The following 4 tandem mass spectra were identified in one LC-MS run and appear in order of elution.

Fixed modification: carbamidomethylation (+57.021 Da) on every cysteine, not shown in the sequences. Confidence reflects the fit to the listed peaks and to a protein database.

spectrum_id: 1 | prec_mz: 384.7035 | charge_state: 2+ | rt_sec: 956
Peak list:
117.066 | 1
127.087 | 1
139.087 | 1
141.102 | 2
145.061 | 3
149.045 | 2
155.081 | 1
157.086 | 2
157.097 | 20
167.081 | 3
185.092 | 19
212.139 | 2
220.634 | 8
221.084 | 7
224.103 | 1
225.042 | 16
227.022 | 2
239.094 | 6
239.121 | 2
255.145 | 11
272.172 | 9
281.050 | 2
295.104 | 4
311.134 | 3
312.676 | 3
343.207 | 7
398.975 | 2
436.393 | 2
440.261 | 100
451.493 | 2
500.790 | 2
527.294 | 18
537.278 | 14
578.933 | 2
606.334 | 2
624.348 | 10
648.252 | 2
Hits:
#1 SGPSPAPR: confident
Assignments:
ion	m/z
y2	272.172
y3	343.207
y4	440.261
y4²⁺	220.634
y5	527.294
y6	624.348
y6²⁺	312.676
b2	145.061
y2-NH3	255.145
y6-H2O	606.334
b3-H2O	224.103
b4-H2O	311.134
a2	117.066
int GP-CO	127.087
int GP	155.081
int PS-CO	157.097
int PS-H2O	167.081
int PS	185.092

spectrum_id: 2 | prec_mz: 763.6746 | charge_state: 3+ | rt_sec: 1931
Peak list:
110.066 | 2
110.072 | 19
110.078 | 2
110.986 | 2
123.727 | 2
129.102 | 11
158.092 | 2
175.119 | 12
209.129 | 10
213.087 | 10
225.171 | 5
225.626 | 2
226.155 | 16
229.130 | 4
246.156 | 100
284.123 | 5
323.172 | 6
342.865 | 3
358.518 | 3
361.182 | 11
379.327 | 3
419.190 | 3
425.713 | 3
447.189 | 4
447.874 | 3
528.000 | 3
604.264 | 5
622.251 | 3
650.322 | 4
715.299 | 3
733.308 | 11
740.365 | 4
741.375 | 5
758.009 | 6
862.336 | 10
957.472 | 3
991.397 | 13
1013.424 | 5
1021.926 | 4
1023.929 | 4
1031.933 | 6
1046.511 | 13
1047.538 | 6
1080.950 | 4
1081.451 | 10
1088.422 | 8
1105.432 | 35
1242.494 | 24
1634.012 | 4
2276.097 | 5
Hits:
#1 KPDAYTEQLHNEEENEDAR picked at isotope +1: fairly confident
Assignments:
ion	m/z
y1	175.119
y2	246.156
y3	361.182
y5	604.264
y6	733.308
y8	991.397
y9	1105.432
y10	1242.494
y17²⁺	1031.933
b2	226.155
b9	1046.511
b17²⁺	1021.926
y1-NH3	158.092
y2-NH3	229.130
y6-H2O	715.299
b2-NH3	209.129
b3-H2O	323.172
b17-NH3²⁺	1013.424
int PD	213.087
int PDA	284.123
int PDAY	447.189
imm. H	110.072

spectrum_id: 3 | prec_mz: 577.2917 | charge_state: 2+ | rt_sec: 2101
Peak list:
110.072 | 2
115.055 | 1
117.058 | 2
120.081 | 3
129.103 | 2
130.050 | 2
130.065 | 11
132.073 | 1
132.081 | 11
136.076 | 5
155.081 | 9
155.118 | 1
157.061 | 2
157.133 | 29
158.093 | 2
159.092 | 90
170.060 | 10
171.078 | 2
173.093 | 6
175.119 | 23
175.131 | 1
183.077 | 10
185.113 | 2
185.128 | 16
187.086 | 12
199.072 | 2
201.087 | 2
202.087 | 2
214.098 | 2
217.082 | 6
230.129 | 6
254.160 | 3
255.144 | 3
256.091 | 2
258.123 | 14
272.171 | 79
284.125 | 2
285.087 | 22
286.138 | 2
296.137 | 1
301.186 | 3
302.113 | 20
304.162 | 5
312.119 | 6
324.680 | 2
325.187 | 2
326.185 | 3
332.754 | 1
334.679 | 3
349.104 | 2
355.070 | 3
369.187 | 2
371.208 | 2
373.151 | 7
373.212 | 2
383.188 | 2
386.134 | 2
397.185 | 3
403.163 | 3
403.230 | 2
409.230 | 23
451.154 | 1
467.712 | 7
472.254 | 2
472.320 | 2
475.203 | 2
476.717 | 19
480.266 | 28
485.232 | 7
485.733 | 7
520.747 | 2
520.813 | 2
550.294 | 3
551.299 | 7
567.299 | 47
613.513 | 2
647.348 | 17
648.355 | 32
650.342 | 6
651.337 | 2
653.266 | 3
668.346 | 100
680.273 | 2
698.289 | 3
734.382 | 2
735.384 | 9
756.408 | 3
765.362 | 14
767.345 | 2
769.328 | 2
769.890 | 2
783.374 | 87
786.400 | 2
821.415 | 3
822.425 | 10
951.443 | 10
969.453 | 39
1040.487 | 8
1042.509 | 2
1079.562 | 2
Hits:
#1 LAWN[+0.9840]TSAHPR: confident
Assignments:
ion	m/z
y1	175.119
y2	272.171
y3	409.230
y4	480.266
y5	567.299
y6	668.346
y6²⁺	334.679
y7	783.374
y8	969.453
y8²⁺	485.232
y9	1040.487
y9²⁺	520.747
b2	185.128
b3	371.208
y1-NH3	158.093
y2-H2O	254.160
y2-NH3	255.144
y6-H2O	650.342
y7-H2O	765.362
y7-H2O²⁺	383.188
y8-H2O	951.443
y8-NH3²⁺	476.717
a2	157.133
int N[+0.9840]T-H2O	199.072
int N[+0.9840]T	217.082
int AW-CO	230.129
int AW	258.123
int SAH	296.137
int WN[+0.9840]	302.113
int AWN[+0.9840]	373.151
int TSAH	397.185
int WN[+0.9840]T	403.163
imm. H	110.072
imm. W	159.092
y8²⁺ M+1	485.733

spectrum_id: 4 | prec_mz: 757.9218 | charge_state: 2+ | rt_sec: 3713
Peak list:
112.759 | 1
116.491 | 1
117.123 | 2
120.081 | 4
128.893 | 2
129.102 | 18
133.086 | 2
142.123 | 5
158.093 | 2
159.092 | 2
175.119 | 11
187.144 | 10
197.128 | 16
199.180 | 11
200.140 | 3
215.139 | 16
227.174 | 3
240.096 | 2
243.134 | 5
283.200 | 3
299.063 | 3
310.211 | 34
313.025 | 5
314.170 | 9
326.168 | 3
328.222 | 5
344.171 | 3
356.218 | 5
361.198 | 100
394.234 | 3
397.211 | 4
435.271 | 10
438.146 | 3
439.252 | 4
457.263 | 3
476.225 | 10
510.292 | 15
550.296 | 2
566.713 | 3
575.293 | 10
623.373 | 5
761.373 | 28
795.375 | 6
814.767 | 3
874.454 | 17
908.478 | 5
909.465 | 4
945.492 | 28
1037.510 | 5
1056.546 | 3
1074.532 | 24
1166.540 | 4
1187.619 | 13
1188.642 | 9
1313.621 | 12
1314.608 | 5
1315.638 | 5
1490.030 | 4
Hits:
#1 LTILEALWVDWR: confident
Assignments:
ion	m/z
y1	175.119
y2	361.198
y3	476.225
y4	575.293
y5	761.373
y6	874.454
y7	945.492
y8	1074.532
y9	1187.619
b2	215.139
b3	328.222
y1-NH3	158.093
y2-NH3	344.171
b2-H2O	197.128
b3-H2O	310.211
b6-H2O	623.373
a2	187.144
int IL-CO	199.180
int IL	227.174
int LE	243.134
int LEA	314.170
int ILE	356.218
int TILE	457.263
imm. W	159.092

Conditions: The sample material stems from Homo sapiens. Cleaved with trypsin. Note that fragmentation was by HCD.